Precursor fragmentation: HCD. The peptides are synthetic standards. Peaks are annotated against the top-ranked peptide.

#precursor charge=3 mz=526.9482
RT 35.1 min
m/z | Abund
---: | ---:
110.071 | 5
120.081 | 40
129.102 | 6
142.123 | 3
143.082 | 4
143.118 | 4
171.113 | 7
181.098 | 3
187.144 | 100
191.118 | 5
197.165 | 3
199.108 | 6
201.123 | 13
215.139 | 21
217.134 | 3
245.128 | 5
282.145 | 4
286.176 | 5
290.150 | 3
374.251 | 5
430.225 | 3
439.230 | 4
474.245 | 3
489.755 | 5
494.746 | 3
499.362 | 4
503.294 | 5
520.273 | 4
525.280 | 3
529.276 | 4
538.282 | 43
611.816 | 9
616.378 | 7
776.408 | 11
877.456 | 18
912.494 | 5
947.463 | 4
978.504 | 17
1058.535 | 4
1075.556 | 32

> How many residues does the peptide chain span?
14 residues.

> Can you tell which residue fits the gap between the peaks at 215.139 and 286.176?
For a gap of 71.037, the match is alanine (A), with residue mass 71.037.

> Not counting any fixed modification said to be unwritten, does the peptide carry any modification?
Yes, modified as follows: carbamidomethylation on C9.

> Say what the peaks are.
ion	m/z
a_2	187.144
y_9^2	538.282
immonium F	120.081
y_9	1075.556
b_2	215.139
y_7	877.456
y_8	978.504
y_2-17	201.123
y_6	776.408
y_10^2	611.816
int. PT-28	171.113
y_5	616.378
int. PT	199.108
y_1-18	129.102
y_8^2	489.755
b_3	286.176
y_3	374.251
y_4	503.294
int. FP	245.128
int. AA	143.082
y_7^2	439.230
y_9-18^2	529.276
b_10-18	1058.535
y_7-18^2	430.225
int. PT-18	181.098
int. FP-28	217.134
int. AAF	290.150

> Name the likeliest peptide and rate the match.
TLAAFPTTC[Carbamidomethyl]LERAK, 99%

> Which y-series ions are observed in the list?
y3, y4, y5, y6, y7, y8, y9 and y10.